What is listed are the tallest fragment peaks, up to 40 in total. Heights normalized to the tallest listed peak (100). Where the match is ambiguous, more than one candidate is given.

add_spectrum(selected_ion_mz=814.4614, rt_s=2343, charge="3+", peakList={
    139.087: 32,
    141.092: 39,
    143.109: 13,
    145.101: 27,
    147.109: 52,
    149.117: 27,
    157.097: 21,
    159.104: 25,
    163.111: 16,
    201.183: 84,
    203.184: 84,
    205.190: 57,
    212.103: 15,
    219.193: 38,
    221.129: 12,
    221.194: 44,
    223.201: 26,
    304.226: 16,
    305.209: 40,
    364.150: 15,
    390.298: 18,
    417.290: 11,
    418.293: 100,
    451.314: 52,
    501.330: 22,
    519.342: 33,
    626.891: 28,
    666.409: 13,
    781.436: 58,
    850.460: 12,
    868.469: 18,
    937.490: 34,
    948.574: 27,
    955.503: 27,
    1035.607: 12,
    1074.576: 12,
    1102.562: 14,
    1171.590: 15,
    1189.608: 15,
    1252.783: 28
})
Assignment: (+304.21)-LTFDSSFSPNTGK(+304.21)K(+304.21)
Estimated confidence: very strong, 99%
Formula: C89[13C]21H177N26[15N]3O32
Theoretical neutral mass: 2440.3730 Da
Observed mass: 2440.362 Da
Order taken from the database: P9-K13
Identified fragments:
- intact tag, 305.209
- internal-TFD, 364.150
- a1, 390.298
- b1, 418.293
- y1, 451.314
- b2-H2O, 501.330
- b2, 519.342
- y6^2, 626.891
- b3, 666.409
- b4, 781.436
- b5-H2O, 850.460
- b5, 868.469
- b6-H2O, 937.490
- b6, 955.503
- a7, 1074.576
- b7, 1102.562
- b8-H2O, 1171.590
- b8, 1189.608
- y6, 1252.783

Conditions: Sample organism: Capra hircus. Sample conditions: strain: Anhui white goat; material: ovary; itraq mix: prepubertal and pubertal ovaries. Enzyme used for proteolysis: trypsin. The instrument was Q Exactive HF.